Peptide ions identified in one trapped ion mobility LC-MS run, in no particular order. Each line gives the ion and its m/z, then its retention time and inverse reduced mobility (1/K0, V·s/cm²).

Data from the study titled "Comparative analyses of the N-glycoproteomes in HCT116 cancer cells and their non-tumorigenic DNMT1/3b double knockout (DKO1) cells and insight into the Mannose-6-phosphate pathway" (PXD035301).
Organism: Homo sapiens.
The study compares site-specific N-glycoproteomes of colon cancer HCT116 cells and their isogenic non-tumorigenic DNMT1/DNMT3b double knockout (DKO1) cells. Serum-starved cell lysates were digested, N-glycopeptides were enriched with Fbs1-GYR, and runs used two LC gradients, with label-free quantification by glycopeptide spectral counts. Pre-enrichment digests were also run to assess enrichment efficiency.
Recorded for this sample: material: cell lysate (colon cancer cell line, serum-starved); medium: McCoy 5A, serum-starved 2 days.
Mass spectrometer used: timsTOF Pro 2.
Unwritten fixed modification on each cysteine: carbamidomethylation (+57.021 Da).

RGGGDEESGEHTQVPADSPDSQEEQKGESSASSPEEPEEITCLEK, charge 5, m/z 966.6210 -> 1/K0 1.056, RT 23.1 min
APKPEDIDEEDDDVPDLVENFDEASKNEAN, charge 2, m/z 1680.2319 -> 1/K0 1.433, RT 39.7 min
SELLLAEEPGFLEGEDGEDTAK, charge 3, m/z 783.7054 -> 1/K0 0.982, RT 42.9 min
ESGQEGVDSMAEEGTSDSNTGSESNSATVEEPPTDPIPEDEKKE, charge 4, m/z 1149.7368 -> 1/K0 1.112, RT 28.2 min
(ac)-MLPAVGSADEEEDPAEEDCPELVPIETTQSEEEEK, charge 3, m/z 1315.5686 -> 1/K0 1.246, RT 49.3 min
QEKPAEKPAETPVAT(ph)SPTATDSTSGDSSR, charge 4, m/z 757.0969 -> 1/K0 0.899, RT 14.8 min
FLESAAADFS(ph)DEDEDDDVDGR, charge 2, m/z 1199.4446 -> 1/K0 1.231, RT 35.0 min